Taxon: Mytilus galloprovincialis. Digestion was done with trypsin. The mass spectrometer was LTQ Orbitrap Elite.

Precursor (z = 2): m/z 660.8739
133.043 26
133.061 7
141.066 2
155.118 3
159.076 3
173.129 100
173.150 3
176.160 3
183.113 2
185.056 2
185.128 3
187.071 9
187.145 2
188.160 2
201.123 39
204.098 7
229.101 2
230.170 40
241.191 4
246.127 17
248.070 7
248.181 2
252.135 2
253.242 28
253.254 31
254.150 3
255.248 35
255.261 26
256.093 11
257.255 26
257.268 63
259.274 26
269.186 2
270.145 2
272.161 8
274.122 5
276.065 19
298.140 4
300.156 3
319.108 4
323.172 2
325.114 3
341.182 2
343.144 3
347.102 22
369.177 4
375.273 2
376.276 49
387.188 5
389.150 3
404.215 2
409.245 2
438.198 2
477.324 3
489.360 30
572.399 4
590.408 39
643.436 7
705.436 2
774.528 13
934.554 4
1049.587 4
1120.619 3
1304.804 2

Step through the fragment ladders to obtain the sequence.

The precursor ion (m/z 660.8739, charge 2+) has a neutral mass of 1319.733 Da.

y series | from C-terminus | start H2O + H+ (19.018):
y1 376.276: +357.258 = K(+229.16)
y2 489.360: +113.084 = L/I
y3 590.408: +101.048 = T
y5 774.528: +184.120 = a gap consistent with A + L/I
y6 934.554: +160.026 = C(+57.02)
y7 1049.587: +115.033 = D
y8 1120.619: +71.032 = A
Mass difference, last y ion to MH+: 200.12 = a gap consistent with L/I + S, or T + V

The b ladder begins at 1.007 (a proton) and is read from the N-terminus:
b2 201.123: +200.116 = a gap consistent with L/I + S, or T + V
b3 272.161: +71.038 = A
b4 387.188: +115.027 = D

Result: [200.116]ADC(cam)[184.120]TLK(tmt), incomplete where a mass is shown. L is written for L/I.

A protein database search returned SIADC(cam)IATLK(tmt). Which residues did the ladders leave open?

The gap of 200.116 is SI, calculated 200.116.
The gap of 184.120 is IA, calculated 184.121.
Its calculated mass is 1319.732 Da, and the precursor gives 1319.733.

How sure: 0.99
Fragment matches: 376.276 [y1] | 489.360 [y2] | 590.408 [y3] | 774.528 [y5] | 934.554 [y6] | 1049.587 [y7] | 1120.619 [y8] | 201.123 [b2] | 272.161 [b3] | 387.188 [b4] | 572.399 [y3-H2O] | 643.436 [y4-H2O] | 183.113 [b2-H2O] | 254.150 [b3-H2O] | 369.177 [b4-H2O] | 173.129 [a2] | 300.156 [internal-IAD] | 347.102 [internal-ADC(cam)] | 389.150 [internal-DC(cam)I] | 133.043 [Imm-C(cam)] | 230.170 [cleaved tag]